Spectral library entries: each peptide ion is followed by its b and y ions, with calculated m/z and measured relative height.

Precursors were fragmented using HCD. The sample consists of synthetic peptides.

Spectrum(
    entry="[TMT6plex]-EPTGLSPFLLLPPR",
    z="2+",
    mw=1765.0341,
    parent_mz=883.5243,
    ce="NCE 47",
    masses=[175.1190, 272.1717, 359.2128, 369.2245, 482.3085, 557.3132, 595.3926, 614.3347, 708.4767, 727.4188, 814.4508, 855.5451, 911.5035, 952.5978, 1039.6299, 1058.5720, 1171.6560, 1209.7354, 1310.7831, 1407.8358],
    heights=[500, 160, 1000, 770, 140, 110, 80, 280, 40, 210, 320, 20, 20, 90, 50, 130, 30, 30, 20, 90],
    ann=["y(1)", "y(2)", "b(1)", "y(3)", "y(4)", "b(3)", "y(5)", "b(4)", "y(6)", "b(5)", "b(6)", "y(7)", "b(7)", "y(8)", "y(9)", "b(8)", "b(9)", "y(11)", "y(12)", "y(13)"]
)

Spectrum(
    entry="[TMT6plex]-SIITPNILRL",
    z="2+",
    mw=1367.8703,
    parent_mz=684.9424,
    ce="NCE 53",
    masses=[132.1019, 288.2030, 317.2022, 401.2871, 430.2863, 514.3712, 543.3704, 628.4141, 644.4180, 725.4669, 826.5145, 855.5137, 939.5986],
    heights=[10, 200, 1000, 110, 920, 40, 580, 20, 410, 40, 30, 100, 20],
    ann=["y(1)", "y(2)", "b(1)", "y(3)", "b(2)", "y(4)", "b(3)", "y(5)", "b(4)", "y(6)", "y(7)", "b(6)", "y(8)"]
)

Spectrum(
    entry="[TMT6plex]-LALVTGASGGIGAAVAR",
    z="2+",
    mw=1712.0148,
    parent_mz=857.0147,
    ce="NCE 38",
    masses=[175.1190, 246.1561, 343.2543, 345.2245, 414.2914, 416.2616, 487.2987, 527.3754, 544.3202, 626.4438, 657.4042, 714.4257, 727.4915, 771.4471, 784.5130, 855.5501, 858.4792, 929.5163, 942.5822, 986.5378, 999.6036, 1056.6251, 1087.5854, 1169.7091, 1186.6538, 1226.7306, 1297.7677, 1299.7379, 1368.8048, 1370.7750, 1467.8733, 1538.9104],
    heights=[340, 60, 740, 30, 1000, 50, 30, 920, 70, 480, 30, 40, 170, 100, 100, 120, 140, 80, 60, 310, 30, 140, 580, 50, 350, 30, 30, 240, 30, 330, 10, 40],
    ann=["y(1)", "y(2)", "b(1)", "y(3)", "b(2)", "y(4)", "y(5)", "b(3)", "y(6)", "b(4)", "y(7)", "y(8)", "b(5)", "y(9)", "b(6)", "b(7)", "y(10)", "y(11)", "b(8)", "y(12)", "b(9)", "b(10)", "y(13)", "b(11)", "y(14)", "b(12)", "b(13)", "y(15)", "b(14)", "y(16)", "b(15)", "b(16)"]
)

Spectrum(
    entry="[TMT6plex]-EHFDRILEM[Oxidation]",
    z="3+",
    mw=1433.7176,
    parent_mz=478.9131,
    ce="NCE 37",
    masses=[166.0532, 248.6395, 359.2128, 379.6872, 457.7377, 496.2717, 514.2798, 570.8218, 635.3431, 643.3401, 758.3671, 792.3920, 939.4604],
    heights=[240, 150, 550, 100, 1000, 450, 220, 300, 210, 50, 180, 80, 30],
    ann=["y(1)", "b(2) 2+", "b(1)", "b(4) 2+", "b(5) 2+", "b(2)", "b(6) 2+", "b(7) 2+", "b(8) 2+", "b(3)", "b(4)", "y(6)", "y(7)"]
)

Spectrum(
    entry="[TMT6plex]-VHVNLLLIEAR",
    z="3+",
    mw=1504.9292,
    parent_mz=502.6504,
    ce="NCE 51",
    masses=[175.1190, 233.6524, 246.1561, 283.1866, 329.2386, 340.2081, 375.1987, 396.7501, 466.2975, 488.2827, 565.3660, 566.3762, 601.3668, 679.4089, 714.4509, 827.5349],
    heights=[260, 240, 330, 70, 800, 230, 60, 10, 1000, 80, 100, 20, 100, 70, 40, 10],
    ann=["y(1)", "b(2) 2+", "y(2)", "b(3) 2+", "b(1)", "b(4) 2+", "y(3)", "b(5) 2+", "b(2)", "y(4)", "b(3)", "b(8) 2+", "y(5)", "b(4)", "y(6)", "y(7)"]
)

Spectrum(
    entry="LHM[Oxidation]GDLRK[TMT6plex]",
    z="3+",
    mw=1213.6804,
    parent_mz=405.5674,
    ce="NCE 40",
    masses=[251.1503, 266.6920, 323.2341, 376.2757, 380.7476, 409.2583, 482.7760, 645.4609],
    heights=[220, 30, 1000, 300, 10, 80, 10, 10],
    ann=["b(2)", "y(2) 2+", "y(3) 2+", "y(1)", "y(4) 2+", "y(5) 2+", "y(6) 2+", "y(3)"]
)

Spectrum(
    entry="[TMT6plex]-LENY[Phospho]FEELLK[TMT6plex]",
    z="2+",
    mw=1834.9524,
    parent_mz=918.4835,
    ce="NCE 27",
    masses=[343.2543, 376.2757, 472.2969, 489.3598, 586.3398, 602.4438, 731.4865, 747.3600, 829.3694, 860.5291, 976.4379, 1007.5975, 1105.4805, 1234.5231, 1250.6271, 1347.6071, 1364.6700, 1460.6912, 1493.7126],
    heights=[510, 1000, 420, 340, 100, 290, 160, 40, 100, 80, 100, 110, 140, 130, 60, 210, 220, 320, 90],
    ann=["b(1)", "y(1)", "b(2)", "y(2)", "b(3)", "y(3)", "y(4)", "y(9) 2+", "b(4)", "y(5)", "b(5)", "y(6)", "b(6)", "b(7)", "y(7)", "b(8)", "y(8)", "b(9)", "y(9)"]
)

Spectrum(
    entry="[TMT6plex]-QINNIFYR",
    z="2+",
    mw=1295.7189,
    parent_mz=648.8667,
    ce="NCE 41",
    masses=[175.1190, 338.1823, 358.2288, 471.3128, 485.2507, 585.3558, 598.3348, 699.3987, 712.3777, 812.4828, 826.4206, 939.5047, 959.5512],
    heights=[1000, 190, 930, 330, 110, 460, 60, 960, 80, 170, 80, 60, 50],
    ann=["y(1)", "y(2)", "b(1)", "b(2)", "y(3)", "b(3)", "y(4)", "b(4)", "y(5)", "b(5)", "y(6)", "y(7)", "b(6)"]
)

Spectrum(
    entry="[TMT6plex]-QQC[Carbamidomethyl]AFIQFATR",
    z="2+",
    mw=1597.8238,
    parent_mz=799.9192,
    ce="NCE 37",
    masses=[175.1190, 276.1666, 347.2037, 358.2288, 486.2874, 494.2722, 622.3307, 646.3180, 717.3551, 735.4148, 864.4235, 882.4832, 953.5203, 977.5076, 1105.5662, 1113.5510, 1241.6095, 1252.6346, 1323.6718],
    heights=[670, 90, 100, 630, 290, 160, 170, 290, 670, 160, 1000, 180, 220, 410, 320, 290, 410, 90, 50],
    ann=["y(1)", "y(2)", "y(3)", "b(1)", "b(2)", "y(4)", "y(5)", "b(3)", "b(4)", "y(6)", "b(5)", "y(7)", "y(8)", "b(6)", "b(7)", "y(9)", "y(10)", "b(8)", "b(9)"]
)

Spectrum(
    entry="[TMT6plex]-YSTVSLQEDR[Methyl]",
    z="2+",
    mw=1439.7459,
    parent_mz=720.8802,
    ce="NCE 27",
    masses=[189.1346, 304.1616, 393.2336, 480.2656, 561.2627, 581.3132, 674.3468, 680.3817, 761.3788, 767.4137, 860.4472, 880.4977, 1008.5563, 1048.5270, 1137.5989, 1252.6259],
    heights=[1000, 520, 320, 120, 20, 110, 40, 190, 110, 150, 50, 70, 60, 150, 130, 240],
    ann=["y(1)", "y(2)", "b(1)", "b(2)", "y(4)", "b(3)", "y(5)", "b(4)", "y(6)", "b(5)", "y(7)", "b(6)", "b(7)", "y(9)", "b(8)", "b(9)"]
)

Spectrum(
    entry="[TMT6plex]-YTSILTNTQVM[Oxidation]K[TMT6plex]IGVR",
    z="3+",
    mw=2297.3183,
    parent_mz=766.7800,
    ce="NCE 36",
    masses=[175.1190, 331.2088, 393.2336, 401.2790, 444.2929, 494.2812, 581.3132, 694.3973, 807.4814, 908.5291, 953.5533, 1022.5720, 1062.6106, 1123.6196, 1251.6782],
    heights=[667, 222, 556, 111, 222, 222, 556, 1000, 778, 444, 111, 333, 111, 222, 111],
    ann=["y(1)", "y(3)", "b(1)", "y(5) 2+", "y(4)", "b(2)", "b(3)", "b(4)", "b(5)", "b(6)", "y(15) 2+", "b(7)", "b(15) 2+", "b(8)", "b(9)"]
)

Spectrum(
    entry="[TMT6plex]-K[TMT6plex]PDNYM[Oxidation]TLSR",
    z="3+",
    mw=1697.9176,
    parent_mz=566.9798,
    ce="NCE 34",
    masses=[175.1190, 294.2177, 400.2575, 457.2790, 538.8107, 587.4281, 900.4244],
    heights=[214, 357, 1000, 71, 143, 71, 71],
    ann=["y(1)", "b(1) 2+", "b(3) 2+", "b(4) 2+", "b(5) 2+", "b(1)", "y(7)"]
)